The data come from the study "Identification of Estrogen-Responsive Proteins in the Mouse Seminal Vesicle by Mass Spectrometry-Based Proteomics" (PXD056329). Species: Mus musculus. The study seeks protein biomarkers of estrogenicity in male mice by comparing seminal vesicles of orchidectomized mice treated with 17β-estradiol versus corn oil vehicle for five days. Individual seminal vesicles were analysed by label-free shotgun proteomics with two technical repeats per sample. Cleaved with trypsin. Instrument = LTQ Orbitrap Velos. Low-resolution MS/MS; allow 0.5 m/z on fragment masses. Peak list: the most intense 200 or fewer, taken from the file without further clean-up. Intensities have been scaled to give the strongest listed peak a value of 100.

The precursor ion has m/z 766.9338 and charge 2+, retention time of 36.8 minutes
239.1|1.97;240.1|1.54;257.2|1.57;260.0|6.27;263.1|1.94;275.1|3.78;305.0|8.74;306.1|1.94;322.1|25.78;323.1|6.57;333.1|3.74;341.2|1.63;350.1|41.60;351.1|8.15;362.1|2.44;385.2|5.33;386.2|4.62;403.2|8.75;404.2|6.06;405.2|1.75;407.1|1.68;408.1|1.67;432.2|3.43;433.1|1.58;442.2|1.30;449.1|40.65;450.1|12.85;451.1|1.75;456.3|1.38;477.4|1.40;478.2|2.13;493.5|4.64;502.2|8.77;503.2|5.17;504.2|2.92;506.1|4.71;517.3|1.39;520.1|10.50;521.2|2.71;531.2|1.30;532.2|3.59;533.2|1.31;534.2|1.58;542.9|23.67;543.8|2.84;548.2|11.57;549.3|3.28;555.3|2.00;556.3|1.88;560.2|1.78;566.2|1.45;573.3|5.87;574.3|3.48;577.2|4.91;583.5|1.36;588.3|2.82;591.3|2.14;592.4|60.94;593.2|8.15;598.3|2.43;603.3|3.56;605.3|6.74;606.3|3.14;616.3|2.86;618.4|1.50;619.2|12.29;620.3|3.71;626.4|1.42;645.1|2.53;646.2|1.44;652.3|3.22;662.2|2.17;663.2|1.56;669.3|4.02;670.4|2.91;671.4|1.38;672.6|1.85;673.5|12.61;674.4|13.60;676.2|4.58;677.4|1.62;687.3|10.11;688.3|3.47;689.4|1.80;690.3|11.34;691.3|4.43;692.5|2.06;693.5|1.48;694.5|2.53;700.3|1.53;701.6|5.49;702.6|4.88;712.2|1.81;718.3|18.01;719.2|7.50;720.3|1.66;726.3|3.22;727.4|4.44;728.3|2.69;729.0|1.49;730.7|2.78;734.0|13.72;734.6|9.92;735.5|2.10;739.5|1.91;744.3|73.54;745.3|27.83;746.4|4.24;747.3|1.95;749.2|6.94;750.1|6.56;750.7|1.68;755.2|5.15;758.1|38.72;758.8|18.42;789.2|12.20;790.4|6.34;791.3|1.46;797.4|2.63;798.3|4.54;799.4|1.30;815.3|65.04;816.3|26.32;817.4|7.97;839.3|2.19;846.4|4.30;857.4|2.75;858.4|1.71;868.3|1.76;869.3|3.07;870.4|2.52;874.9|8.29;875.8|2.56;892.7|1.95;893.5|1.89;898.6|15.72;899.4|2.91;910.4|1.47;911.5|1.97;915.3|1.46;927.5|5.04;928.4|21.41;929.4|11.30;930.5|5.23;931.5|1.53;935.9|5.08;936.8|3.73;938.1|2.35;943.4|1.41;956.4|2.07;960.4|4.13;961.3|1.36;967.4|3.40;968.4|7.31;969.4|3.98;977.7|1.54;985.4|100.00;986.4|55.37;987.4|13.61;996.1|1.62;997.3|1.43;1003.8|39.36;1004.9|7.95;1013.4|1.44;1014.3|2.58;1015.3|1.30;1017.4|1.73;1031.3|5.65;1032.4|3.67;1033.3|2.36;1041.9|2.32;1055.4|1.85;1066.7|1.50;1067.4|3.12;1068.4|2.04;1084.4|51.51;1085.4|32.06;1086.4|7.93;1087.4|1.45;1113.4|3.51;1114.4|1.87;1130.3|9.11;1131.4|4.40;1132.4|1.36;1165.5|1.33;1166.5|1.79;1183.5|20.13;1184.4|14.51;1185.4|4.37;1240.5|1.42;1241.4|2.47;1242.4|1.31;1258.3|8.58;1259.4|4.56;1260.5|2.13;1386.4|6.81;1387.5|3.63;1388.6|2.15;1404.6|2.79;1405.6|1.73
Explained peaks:
275.1	y2
322.1	a2
350.1	b2
351.1	b2 isotope
403.2	y3
449.1	b3
450.1	b3 isotope
502.2	y4
520.1	a4
542.9	y11 2+
548.2	b4
549.3	b4 isotope
573.3	y5
577.2	a5
592.4	y12 2+
605.3	b5
606.3	b5 isotope
669.3	y6-H2O
687.3	y6
688.3	y6 isotope
690.3	a6
718.3	b6
719.2	b6 isotope
744.3	y7
745.3	y7 isotope
758.1	precursor-H2O 2+
758.8	precursor-NH3 2+
789.2	b7
790.4	b7 isotope
798.3	y8-NH3
799.4	y8-NH3 isotope
815.3	y8
816.3	y8 isotope
846.4	b8
928.4	y9
929.4	y9 isotope
960.4	b9
961.3	b9 isotope
968.4	y10-NH3
969.4	y10-NH3 isotope
985.4	y10
986.4	y10 isotope
1014.3	b10-NH3
1015.3	b10-NH3 isotope
1031.3	b10
1032.4	b10 isotope
1084.4	y11
1085.4	y11 isotope
1113.4	b11-NH3
1114.4	b11-NH3 isotope
1183.5	y12
1184.4	y12 isotope
Candidate: WYVVGLAGNAVQKK (very high, 99%)
Chemical formula: C72H113N19O18
Theoretical neutral mass: 1531.8511 Da
Share of listed intensity explained: 64%
Cleavages seen: 11 of 13
Neutral mass: 1531.853 Da
Order taken from the database: W1-Y2